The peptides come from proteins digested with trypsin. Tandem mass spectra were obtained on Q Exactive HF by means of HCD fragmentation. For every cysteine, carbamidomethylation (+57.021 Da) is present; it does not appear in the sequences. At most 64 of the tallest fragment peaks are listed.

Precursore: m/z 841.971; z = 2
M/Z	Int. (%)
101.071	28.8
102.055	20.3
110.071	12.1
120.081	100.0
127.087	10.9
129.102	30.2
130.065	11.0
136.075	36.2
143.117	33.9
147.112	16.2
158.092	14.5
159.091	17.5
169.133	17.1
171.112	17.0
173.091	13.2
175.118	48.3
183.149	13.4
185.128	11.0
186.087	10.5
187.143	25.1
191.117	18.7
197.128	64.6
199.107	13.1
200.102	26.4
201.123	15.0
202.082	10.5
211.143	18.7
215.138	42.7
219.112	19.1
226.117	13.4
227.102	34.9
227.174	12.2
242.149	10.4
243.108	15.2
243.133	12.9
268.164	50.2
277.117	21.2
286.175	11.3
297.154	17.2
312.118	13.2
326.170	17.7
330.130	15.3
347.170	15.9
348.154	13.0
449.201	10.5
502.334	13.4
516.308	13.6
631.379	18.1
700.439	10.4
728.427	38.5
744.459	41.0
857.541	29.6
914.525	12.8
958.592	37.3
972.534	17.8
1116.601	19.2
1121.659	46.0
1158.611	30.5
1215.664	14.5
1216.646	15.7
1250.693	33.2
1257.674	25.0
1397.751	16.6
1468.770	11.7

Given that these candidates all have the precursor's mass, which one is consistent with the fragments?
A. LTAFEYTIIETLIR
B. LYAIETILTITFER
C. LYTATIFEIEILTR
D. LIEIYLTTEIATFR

LTAFEYTIIETLIR, option A.

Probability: 0.99
Marked peaks:
175.118  y1
502.334  y4
631.379  y5
744.459  y6
857.541  y7
958.592  y8
1121.659  y9
1250.693  y10
1397.751  y11
215.138  b2
286.175  b3
158.092  y1-NH3
197.128  b2-H2O
268.164  b3-H2O
187.143  a2
173.091  int(TA)
191.117  int(AF-CO)
219.112  int(AF)
227.174  int(II)
243.133  int(IE)
277.117  int(FE)
348.154  int(AFE)
449.201  int(TAFE)
102.055  imm. E
120.081  imm. F
136.075  imm. Y